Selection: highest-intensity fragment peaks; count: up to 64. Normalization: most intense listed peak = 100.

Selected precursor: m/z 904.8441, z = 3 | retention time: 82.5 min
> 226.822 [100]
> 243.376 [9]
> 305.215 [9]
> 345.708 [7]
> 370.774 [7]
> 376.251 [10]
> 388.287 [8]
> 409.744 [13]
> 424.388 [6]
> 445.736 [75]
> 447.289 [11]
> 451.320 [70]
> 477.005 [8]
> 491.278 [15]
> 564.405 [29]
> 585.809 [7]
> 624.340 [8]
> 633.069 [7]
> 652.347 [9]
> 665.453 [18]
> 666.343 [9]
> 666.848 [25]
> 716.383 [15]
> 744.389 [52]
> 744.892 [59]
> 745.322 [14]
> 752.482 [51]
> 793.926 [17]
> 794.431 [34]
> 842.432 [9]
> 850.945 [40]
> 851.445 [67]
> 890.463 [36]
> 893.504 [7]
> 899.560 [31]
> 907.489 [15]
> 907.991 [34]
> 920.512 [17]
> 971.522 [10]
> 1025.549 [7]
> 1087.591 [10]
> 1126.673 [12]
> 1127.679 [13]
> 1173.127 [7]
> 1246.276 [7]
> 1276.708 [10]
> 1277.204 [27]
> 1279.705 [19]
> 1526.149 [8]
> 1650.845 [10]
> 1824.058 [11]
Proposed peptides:
1) [+304.2071]-ADRQDPVTGSVGVNLFSTLK[+304.2071] (confidence 99%)
Elemental formula: C107[13C]14H200N28[15N]4O37 | Calculated monoisotopic mass: 2711.5103 Da | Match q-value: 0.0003 | Protein's organism: Bdellovibrio bacteriovorus | Neutral mass: 2711.510 Da
Ion assignments: 305.215 = intact tag | 376.251 = b1 | 445.736 = b5²⁺ | 451.320 = y1 | 491.278 = b2 | 564.405 = y2 | 585.809 = b8-NH3²⁺ | 665.453 = y3 | 666.343 = b10²⁺ | 744.389 = b12²⁺ | 744.892 = b12²⁺ 13C | 752.482 = y4 | 793.926 = b13²⁺ | 842.432 = b14-NH3²⁺ | 850.945 = b14²⁺ | 851.445 = b14²⁺ 13C | 890.463 = b5 | 899.560 = y5 | 907.489 = b15²⁺ | 1126.673 = y7 | 1127.679 = y7 13C

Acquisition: Source organism: Bdellovibrio bacteriovorus HD100. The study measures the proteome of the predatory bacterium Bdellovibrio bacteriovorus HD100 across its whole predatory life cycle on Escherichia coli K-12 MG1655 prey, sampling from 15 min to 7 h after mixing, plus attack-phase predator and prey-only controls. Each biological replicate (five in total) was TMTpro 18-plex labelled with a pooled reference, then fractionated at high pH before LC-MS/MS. Sample conditions: strain: HD100 and K-12 MG1655; material: cell pellet; genotype: wild type; medium: Ca/HEPES buffer. Digestion was done with trypsin. Spectra from Orbitrap Fusion Lumos.